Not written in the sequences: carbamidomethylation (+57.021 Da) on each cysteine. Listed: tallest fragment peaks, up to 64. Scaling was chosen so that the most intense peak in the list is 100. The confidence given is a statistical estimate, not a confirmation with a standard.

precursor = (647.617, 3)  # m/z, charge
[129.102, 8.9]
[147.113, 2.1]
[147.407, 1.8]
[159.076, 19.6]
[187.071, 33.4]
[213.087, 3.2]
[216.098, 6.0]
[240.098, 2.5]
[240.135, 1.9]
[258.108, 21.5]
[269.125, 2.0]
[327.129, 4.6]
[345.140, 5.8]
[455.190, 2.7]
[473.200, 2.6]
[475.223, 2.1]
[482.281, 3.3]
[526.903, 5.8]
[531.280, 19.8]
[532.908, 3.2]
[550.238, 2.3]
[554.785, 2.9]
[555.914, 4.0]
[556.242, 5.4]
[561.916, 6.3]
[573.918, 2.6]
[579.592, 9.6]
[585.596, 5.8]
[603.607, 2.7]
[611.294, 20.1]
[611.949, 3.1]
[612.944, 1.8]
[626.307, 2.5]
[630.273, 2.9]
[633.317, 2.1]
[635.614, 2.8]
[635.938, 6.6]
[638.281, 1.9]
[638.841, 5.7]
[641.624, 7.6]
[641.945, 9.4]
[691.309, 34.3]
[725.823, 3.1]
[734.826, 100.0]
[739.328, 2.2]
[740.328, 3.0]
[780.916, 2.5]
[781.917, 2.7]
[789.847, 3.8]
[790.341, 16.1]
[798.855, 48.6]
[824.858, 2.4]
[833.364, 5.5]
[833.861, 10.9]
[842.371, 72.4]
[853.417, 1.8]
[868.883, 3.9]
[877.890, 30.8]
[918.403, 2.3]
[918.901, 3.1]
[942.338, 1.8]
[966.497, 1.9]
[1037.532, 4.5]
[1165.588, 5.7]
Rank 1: DAASQSCCPTCTRLGTR
Match probability: 0.90
Other candidates: none in contention
Modified residues: only the fixed ones; Chemical formula: C73H125N27O29S3; Bonds covered: 7 of 16; Measured neutral mass: 1939.829 Da; Order taken from the database: D1-A2, P9-R17
Interpreted peaks: 159.076 [a2] | 187.071 [b2] | 216.098 [SQ internal] | 240.098 [b3-H2O] | 258.108 [b3] | 327.129 [b4-H2O] | 345.140 [b4] | 455.190 [b5-H2O] | 473.200 [b5] | 531.280 [y9++] | 561.916 [y14+++] | 585.596 [y15+++] | 611.294 [y10++] | 641.945 [prec-NH3+++] | 691.309 [y11++] | 725.823 [y12-H2O++] | 734.826 [y12++] | 789.847 [y13-H2O++] | 790.341 [y13-NH3++] | 798.855 [y13++] | 833.364 [y14-H2O++] | 833.861 [y14-NH3++] | 842.371 [y14++] | 868.883 [y15-H2O++] | 877.890 [y15++]

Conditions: Sample details: run type: standard. Fragmentation = HCD. Source: synthetic peptides.